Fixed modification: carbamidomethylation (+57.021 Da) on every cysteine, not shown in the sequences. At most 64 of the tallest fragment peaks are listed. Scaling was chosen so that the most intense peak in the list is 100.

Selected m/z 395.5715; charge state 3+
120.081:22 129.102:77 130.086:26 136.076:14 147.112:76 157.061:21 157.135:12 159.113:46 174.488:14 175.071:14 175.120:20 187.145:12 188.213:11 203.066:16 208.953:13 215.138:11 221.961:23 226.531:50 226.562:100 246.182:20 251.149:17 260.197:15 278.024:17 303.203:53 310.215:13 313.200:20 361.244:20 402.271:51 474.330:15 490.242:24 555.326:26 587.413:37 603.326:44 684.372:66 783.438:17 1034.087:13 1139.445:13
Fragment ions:
y1 147.112
y2 246.182
y3 303.203
y4 402.271
b3 313.200
b5 555.326
b6 684.372
b7 783.438
y1-NH3 130.086
a2 129.102
Candidate sequences:
1. GVRLEEVVGVK: 99%
Mods: none | Molecular formula: C52H93N15O16 | Error: +0.2 ppm | Intensity explained: 41%

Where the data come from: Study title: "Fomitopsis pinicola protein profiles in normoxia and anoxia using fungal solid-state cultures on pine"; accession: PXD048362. Origin (species): Fomitopsis pinicola. Protein digestion was performed with trypsin. Acquisition was done on Orbitrap Exploris 480.